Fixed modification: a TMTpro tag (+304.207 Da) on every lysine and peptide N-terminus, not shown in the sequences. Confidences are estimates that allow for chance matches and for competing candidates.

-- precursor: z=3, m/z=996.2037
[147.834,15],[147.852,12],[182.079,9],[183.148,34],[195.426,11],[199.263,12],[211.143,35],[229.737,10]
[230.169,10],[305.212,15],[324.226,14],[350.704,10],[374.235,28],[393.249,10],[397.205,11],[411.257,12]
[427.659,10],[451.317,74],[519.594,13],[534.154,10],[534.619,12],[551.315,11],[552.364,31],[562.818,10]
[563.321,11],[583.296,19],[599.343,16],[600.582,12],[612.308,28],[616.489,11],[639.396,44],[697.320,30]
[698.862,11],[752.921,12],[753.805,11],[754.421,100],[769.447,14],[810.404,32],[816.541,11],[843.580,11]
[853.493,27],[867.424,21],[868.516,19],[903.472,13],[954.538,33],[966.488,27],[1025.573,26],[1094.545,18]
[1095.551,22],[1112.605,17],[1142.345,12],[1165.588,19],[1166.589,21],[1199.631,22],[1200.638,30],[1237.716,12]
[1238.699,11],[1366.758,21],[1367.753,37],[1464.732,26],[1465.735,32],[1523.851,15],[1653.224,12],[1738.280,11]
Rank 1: S[Phospho]PQLGVQAGLEPILSSATVDSTK
ID confidence: almost certain, 98%
Modified residues: phosphorylation on S1
Elemental formula: C115[13C]14H219N28[15N]4O45P
Theoretical neutral mass: 2985.5921 Da
Explained intensity: 67%
Backbone bonds with an ion: 16 of 22
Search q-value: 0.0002
Measured neutral mass: 2985.589 Da
Order taken from the database: S1-Q3, G9-E11, P12-L14
Ions assigned: 451.317: y1 | 552.364: y2 | 639.396: y3 | 754.421: y4 | 853.493: y5 | 954.538: y6 | 1025.573: y7 | 1112.605: y8 | 1199.631: y9 | 697.320: b3 | 810.404: b4 | 867.424: b5 | 966.488: b6 | 1094.545: b7 | 1165.588: b8 | 1464.732: b11 | 752.921: y12-H2O++ | 599.343: b3-H3PO4 | 769.447: b5-H3PO4 | 868.516: b6-H3PO4 | 1237.716: b10-H3PO4 | 1366.758: b11-H3PO4 | 183.148: int(PI-CO) | 211.143: int(PI) | 324.226: int(PIL) | 397.205: int(GLEP) | 411.257: int(PILS) | 305.212: intact tag | 1095.551: b7 13C | 1166.589: b8 13C | 1200.638: y9 13C | 1465.735: b11 13C

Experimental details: Conditions of this sample: fraction: 7. Protein digestion was performed with trypsin. The spectra were recorded with HCD fragmentation.